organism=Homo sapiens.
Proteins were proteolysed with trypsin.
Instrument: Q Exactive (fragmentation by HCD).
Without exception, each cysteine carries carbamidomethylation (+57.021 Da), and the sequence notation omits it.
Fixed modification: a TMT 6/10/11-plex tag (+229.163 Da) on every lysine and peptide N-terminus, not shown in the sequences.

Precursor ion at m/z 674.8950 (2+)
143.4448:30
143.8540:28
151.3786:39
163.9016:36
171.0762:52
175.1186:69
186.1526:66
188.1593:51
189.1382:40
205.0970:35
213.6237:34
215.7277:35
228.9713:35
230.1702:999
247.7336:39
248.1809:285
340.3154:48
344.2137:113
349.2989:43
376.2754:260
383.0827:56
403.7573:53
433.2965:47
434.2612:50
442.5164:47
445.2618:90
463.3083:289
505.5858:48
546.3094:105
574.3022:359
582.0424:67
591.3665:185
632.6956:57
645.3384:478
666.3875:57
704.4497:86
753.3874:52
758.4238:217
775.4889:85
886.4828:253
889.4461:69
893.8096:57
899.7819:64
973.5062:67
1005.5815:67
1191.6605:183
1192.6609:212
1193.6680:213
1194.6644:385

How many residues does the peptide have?
8 amino acid residues.

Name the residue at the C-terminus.
The residue is lysine (K).

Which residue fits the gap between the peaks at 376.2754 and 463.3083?
Delta = 87.0329; match: serine (S) (residue mass 87.0320).

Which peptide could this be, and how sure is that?
NTEALQSK
Probability correct: 99%

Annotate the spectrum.
ion	m/z
intact tag	230.1702
b1	344.2137
y1	376.2754
b2	445.2618
y2	463.3083
a3	546.3094
b3	574.3022
y3	591.3665
b4	645.3384
precursor-NH3++	666.3875
y4	704.4497
b5	758.4238
y5	775.4889
b6	886.4828
b7	973.5062
y7	1005.5815